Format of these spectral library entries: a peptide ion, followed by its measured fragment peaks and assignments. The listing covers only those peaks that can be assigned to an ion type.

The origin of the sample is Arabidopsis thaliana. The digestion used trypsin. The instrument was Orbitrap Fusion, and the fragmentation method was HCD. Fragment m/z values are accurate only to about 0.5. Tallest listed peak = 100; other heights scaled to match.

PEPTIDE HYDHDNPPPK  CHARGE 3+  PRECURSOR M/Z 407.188
mz:226.12 I:6 assignment:y2-H2O
mz:244.19 I:20 assignment:y2
mz:273.07 I:8 assignment:a2
mz:277.16 I:23 assignment:b4++ or y5++
mz:301.11 I:10 assignment:b2
mz:341.18 I:28 assignment:y3
mz:391.96 I:100 assignment:b6++
mz:398.21 I:12 assignment:b3-H2O
mz:416.15 I:12 assignment:b3
mz:438.28 I:16 assignment:y4
mz:439.18 I:4 assignment:y4 isotope
mz:440.22 I:25 assignment:b7++
mz:553.21 I:8 assignment:b4
mz:667.35 I:10 assignment:y6
mz:782.31 I:17 assignment:b6
mz:783.26 I:10 assignment:b6 isotope
Assignment confidence: very high, 99%

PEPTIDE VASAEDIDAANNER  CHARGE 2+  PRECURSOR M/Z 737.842
mz:240.09 I:19 assignment:b3-H2O
mz:258.14 I:20 assignment:b3
mz:311.17 I:15 assignment:b4-H2O
mz:401.15 I:8 assignment:y3-NH3
mz:418.17 I:9 assignment:y3
mz:532.28 I:16 assignment:y4
mz:573.26 I:10 assignment:b6
mz:603.27 I:26 assignment:y5
mz:657.37 I:5 assignment:y6-NH3
mz:658.43 I:8 assignment:a7
mz:674.43 I:59 assignment:y6
mz:675.45 I:25 assignment:y6 isotope
mz:772.32 I:6 assignment:y7-NH3
mz:789.39 I:100 assignment:y7
mz:790.40 I:63 assignment:y7 isotope
mz:902.45 I:46 assignment:y8
mz:903.47 I:25 assignment:y8 isotope
mz:915.43 I:7 assignment:a10
mz:1017.47 I:72 assignment:y9
mz:1018.44 I:34 assignment:y9 isotope
mz:1128.59 I:7 assignment:y10-H2O
mz:1146.50 I:39 assignment:y10
mz:1217.53 I:15 assignment:y11
mz:1218.56 I:12 assignment:y11 isotope
mz:1287.65 I:7 assignment:y12-NH3
mz:1304.60 I:26 assignment:y12
mz:1305.62 I:19 assignment:y12 isotope
Assignment confidence: very high, 99%

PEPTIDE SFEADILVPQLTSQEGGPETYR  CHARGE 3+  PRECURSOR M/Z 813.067
mz:207.10 I:34 assignment:a2
mz:235.08 I:21 assignment:b2
mz:338.21 I:15 assignment:y2
mz:364.13 I:15 assignment:b3
mz:422.25 I:14 assignment:y3-NH3
mz:439.27 I:27 assignment:y3
mz:550.18 I:36 assignment:b5
mz:663.38 I:34 assignment:b6
mz:665.36 I:28 assignment:y5
mz:722.40 I:31 assignment:y6
mz:758.38 I:32 assignment:b7-H2O
mz:759.25 I:15 assignment:b7-H2O isotope
mz:776.47 I:36 assignment:b7
mz:779.38 I:88 assignment:y7
mz:781.88 I:100 assignment:y14++
mz:875.43 I:17 assignment:b8
mz:908.33 I:43 assignment:y8
mz:1036.52 I:27 assignment:y9
mz:1123.47 I:42 assignment:y10
mz:1124.51 I:31 assignment:y10 isotope
mz:1224.60 I:69 assignment:y11
mz:1225.57 I:45 assignment:y11 isotope
mz:1337.69 I:40 assignment:y12
mz:1338.61 I:30 assignment:y12 isotope
Assignment confidence: very high, 99%

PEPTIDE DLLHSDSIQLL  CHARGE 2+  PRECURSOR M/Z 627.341
mz:229.20 I:7 assignment:b2
mz:245.16 I:59 assignment:y2
mz:355.21 I:17 assignment:y3-H2O
mz:451.33 I:9 assignment:a4
mz:479.29 I:20 assignment:b4
mz:566.24 I:17 assignment:b5
mz:681.37 I:23 assignment:b6
mz:682.49 I:9 assignment:b6 isotope
mz:750.30 I:42 assignment:b7-H2O
mz:751.40 I:21 assignment:b7-H2O isotope
mz:768.39 I:78 assignment:b7
mz:769.30 I:36 assignment:b7 isotope
mz:863.43 I:60 assignment:b8-H2O
mz:864.37 I:35 assignment:b8-H2O isotope
mz:881.46 I:49 assignment:b8
mz:882.42 I:14 assignment:b8 isotope
mz:991.51 I:11 assignment:b9-H2O
mz:992.45 I:12 assignment:b9-NH3
mz:1009.57 I:100 assignment:b9
mz:1010.58 I:48 assignment:b9 isotope
mz:1122.49 I:13 assignment:b10
Assignment confidence: very high, 99%